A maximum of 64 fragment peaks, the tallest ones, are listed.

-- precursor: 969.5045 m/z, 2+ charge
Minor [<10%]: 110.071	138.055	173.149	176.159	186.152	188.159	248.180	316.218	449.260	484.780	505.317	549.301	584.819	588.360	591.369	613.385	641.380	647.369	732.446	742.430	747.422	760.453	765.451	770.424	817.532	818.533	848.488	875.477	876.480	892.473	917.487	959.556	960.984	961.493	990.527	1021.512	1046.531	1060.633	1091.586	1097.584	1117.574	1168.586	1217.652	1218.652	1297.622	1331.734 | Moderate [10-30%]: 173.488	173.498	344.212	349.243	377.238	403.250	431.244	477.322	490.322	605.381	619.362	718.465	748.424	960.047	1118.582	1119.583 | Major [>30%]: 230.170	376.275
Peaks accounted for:
whole tag	230.170
y1	376.275
y3	619.362
b1	344.212
b2	431.244
a2	403.250
b5	770.424
y5	892.473
b6	917.487
prec-NH3(2+) isotope	961.493
a1	316.218
b4	641.380
y6	1021.512
y4	732.446
a4	613.385
y2	505.317
prec-NH3(2+)	960.984
b7	1046.531
y7	1168.586
y8	1297.622
a5	742.430
Plausible peptides:
1. (tmt)-NSPIEFEC(cam)INEK(tmt) [secure]
Modifications: a TMT 6/10/11-plex tag on the N-terminus, carbamidomethylation on C8 and a TMT 6/10/11-plex tag on K12
Precursor error: -1.3 ppm
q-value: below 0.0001
Residues whose order the peaks leave open: P3-I4

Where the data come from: The sample is from Sus scrofa domesticus. Experimental condition: strain: Large White; material: myocardial tissue. Enzymatic digestion was performed using trypsin. Recorded with HCD fragmentation (instrument: Orbitrap Fusion).